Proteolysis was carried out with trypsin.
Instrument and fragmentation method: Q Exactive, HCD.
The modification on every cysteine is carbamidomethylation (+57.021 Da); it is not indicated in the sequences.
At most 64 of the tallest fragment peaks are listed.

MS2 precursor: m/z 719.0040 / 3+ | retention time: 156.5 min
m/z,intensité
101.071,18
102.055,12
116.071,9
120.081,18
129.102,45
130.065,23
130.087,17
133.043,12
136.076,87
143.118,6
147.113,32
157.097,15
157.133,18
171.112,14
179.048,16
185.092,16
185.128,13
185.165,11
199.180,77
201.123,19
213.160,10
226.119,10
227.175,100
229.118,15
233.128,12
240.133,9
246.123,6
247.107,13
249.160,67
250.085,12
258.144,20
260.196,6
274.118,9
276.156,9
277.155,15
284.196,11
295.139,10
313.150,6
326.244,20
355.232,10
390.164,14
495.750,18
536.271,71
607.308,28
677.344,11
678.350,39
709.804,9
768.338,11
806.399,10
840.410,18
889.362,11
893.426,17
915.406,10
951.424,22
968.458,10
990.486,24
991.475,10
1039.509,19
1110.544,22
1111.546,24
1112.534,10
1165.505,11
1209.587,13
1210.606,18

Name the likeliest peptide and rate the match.
LYNEKDWTDPSQAAPYEK (prob. 0.99)

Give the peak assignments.
136.08,immonium Y
536.27,y4
249.16,a2
129.10,y1-H2O
678.35,y6
147.11,y1
607.31,y5
990.49,y9
258.14,y2-H2O
101.07,immonium Q
495.75,y9(2+)
130.09,y1-NH3
893.43,y8
277.16,b2
390.16,int(PYE)
102.06,immonium E
1165.51,b9
295.14,int(PSQ-H2O)
806.40,y7
276.16,y2
240.13,int(AAP)
313.15,int(PSQ)

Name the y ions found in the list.
y1, y2, y4, y5, y6, y7, y8 and y9.

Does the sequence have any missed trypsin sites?
After K5; 1 in total.